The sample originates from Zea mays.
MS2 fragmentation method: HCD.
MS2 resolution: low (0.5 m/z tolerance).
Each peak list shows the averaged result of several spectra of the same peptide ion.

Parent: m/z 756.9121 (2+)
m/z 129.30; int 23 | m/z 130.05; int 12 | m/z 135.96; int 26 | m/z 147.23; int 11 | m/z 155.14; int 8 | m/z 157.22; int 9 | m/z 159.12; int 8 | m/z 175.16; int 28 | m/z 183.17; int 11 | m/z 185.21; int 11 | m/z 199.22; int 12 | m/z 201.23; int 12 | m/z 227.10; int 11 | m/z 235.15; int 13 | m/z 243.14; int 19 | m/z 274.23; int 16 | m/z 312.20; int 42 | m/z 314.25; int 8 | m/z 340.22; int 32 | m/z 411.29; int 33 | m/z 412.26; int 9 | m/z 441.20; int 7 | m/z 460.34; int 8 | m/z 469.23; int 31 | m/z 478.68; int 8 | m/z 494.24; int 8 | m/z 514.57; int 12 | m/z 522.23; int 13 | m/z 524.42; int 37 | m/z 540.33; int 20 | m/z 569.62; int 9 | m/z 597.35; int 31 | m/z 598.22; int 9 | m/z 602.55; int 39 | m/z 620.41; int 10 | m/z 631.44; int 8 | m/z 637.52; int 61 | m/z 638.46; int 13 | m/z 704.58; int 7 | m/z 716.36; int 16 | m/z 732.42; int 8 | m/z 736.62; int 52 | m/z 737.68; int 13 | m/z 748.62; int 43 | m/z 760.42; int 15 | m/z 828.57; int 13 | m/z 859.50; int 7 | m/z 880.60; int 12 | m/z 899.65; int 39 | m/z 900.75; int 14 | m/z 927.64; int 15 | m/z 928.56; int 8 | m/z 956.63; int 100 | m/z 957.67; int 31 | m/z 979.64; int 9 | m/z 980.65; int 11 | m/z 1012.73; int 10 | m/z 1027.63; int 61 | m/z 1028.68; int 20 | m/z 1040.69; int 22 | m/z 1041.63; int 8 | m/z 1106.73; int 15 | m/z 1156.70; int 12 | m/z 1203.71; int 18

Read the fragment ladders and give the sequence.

The precursor m/z of 756.9121 at charge 2+ translates to a neutral mass of 1511.810 Da.

The y ions, taken from the C-terminus, build up from water plus a proton (19.018):
y1 175.16: +156.14 = R
y2 274.23: +99.07 = V
y3 411.29: +137.06 = H
y4 524.42: +113.13 = L/I
y5 637.52: +113.10 = L/I
y6 736.62: +99.10 = V
y7 899.65: +163.03 = Y
y8 956.63: +56.98 = G
y9 1027.63: +71.00 = A
y10 1156.70: +129.07 = E
Remainder from the last y ion to MH+: 356.12 = an open gap

Sequence with mass gaps: [gap 356.12]EAGYVLLHVR. L is written for L/I.

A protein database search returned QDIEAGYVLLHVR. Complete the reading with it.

QDI accounts for the 356.12 gap (calc. 356.170).
Peptide mass: 1511.810 Da (calculated).

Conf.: 99%
Matched peaks: 175.16: y1, 274.23: y2, 411.29: y3, 524.42: y4, 637.52: y5, 736.62: y6, 899.65: y7, 956.63: y8, 478.68: y8²⁺, 1027.63: y9, 514.57: y9²⁺, 1156.70: y10, 157.22: y1-H2O, 227.10: b2-NH3, 340.22: b3-NH3, 469.23: b4-NH3, 540.33: b5-NH3, 597.35: b6-NH3, 760.42: b7-NH3, 859.50: b8-NH3, 620.41: y5-NH3 or b11²⁺, 412.26: y3 13C, 598.22: b6-NH3 13C, 638.46: y5 13C, 737.68: y6 13C, 900.75: y7 13C, 957.67: y8 13C, 1028.68: y9 13C